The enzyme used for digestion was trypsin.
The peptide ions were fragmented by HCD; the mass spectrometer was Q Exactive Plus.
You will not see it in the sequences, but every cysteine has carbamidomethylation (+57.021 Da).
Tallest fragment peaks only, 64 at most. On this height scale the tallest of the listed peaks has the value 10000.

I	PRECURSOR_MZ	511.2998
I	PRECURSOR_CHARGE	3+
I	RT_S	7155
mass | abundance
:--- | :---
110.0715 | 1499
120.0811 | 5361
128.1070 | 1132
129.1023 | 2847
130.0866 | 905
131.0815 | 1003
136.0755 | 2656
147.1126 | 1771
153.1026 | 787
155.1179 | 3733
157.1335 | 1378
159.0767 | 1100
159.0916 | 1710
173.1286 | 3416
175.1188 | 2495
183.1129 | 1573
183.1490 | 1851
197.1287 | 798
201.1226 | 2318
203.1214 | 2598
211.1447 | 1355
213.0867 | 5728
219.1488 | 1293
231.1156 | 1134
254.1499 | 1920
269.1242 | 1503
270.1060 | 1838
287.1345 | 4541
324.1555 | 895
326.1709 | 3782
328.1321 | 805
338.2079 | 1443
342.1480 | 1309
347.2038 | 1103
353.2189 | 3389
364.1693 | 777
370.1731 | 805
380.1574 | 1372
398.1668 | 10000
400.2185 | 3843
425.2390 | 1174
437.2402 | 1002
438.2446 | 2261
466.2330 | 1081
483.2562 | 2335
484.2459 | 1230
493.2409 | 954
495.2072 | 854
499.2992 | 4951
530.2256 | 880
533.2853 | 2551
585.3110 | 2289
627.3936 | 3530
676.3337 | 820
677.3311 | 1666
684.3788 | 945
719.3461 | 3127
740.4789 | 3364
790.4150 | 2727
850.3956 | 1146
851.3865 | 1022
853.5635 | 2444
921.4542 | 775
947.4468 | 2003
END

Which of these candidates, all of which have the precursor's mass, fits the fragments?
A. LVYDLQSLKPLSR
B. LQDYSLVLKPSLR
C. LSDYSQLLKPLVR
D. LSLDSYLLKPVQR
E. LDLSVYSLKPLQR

D fits best.

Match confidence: almost certain
Assigned peaks: 136.0755 immonium Y | 173.1286 a2 | 175.1188 y1 | 183.1129 b2-18 | 201.1226 b2 | 499.2992 y4 | 627.3936 y5 | 740.4789 y6 | 853.5635 y7